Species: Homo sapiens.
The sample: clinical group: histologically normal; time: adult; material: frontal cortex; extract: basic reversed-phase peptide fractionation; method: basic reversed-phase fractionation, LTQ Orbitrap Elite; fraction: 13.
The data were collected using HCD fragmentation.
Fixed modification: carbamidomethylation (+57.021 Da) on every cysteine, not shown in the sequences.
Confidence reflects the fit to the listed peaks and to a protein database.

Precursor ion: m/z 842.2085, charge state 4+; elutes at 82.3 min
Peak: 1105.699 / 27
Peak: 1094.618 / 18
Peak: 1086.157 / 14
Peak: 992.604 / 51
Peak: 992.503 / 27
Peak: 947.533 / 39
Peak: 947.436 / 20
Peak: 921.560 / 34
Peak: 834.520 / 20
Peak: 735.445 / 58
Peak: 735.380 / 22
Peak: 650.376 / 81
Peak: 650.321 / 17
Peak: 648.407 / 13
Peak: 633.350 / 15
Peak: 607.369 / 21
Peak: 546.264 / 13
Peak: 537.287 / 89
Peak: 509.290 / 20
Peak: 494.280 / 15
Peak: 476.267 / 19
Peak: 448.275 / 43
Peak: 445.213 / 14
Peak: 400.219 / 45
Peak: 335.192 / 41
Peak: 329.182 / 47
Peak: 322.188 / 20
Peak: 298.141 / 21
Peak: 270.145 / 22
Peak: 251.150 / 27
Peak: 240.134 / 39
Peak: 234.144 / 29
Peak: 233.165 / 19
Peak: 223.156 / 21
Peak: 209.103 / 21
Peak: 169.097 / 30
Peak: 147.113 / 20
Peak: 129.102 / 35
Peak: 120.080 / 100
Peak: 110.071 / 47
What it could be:
1. (carb)-TLAAHLPAEFTPAVHASLDKFLASVSTVLTSK (confidence 60%)
Observed mass: 3364.805 Da
Ion assignments:
m/z 110.071: imm(H)
m/z 120.080: imm(F)
m/z 129.102: y1-H2O
m/z 147.113: y1
m/z 234.144: y2
m/z 240.134: b2-H2O
m/z 270.145: internal-TPA
m/z 298.141: internal-PAE
m/z 322.188: internal-AHL
m/z 329.182: b3
m/z 335.192: y3
m/z 400.219: b4
m/z 448.275: y4